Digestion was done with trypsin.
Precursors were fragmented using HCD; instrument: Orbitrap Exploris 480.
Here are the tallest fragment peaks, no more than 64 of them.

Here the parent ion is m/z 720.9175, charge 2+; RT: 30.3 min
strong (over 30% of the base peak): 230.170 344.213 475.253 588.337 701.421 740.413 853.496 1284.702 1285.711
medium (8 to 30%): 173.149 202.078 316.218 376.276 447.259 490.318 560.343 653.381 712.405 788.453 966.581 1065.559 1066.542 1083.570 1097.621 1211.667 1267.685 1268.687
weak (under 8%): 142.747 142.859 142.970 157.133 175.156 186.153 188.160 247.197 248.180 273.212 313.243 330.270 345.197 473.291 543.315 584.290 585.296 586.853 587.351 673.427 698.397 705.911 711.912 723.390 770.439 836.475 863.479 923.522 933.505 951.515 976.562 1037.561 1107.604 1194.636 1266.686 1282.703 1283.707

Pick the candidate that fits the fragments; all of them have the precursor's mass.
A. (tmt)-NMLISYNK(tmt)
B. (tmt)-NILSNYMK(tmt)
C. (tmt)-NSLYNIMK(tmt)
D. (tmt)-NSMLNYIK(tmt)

A

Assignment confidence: near certain
Fragment assignments: y1 376.276, y2 490.318, y3 653.381, y4 740.413, y5 853.496, y6 966.581, y7 1097.621, b1 344.213, b2 475.253, b3 588.337, b4 701.421, b5 788.453, b6 951.515, b7 1065.559, y2-NH3 473.291, y4-NH3 723.390, y5-NH3 836.475, b5-H2O 770.439, b6-H2O 933.505, a1 316.218, a2 447.259, a3 560.343, a4 673.427, a6 923.522, a7 1037.561, precursor-H2O++ 711.912, precursor-NH3++ 712.405, intact tag 230.170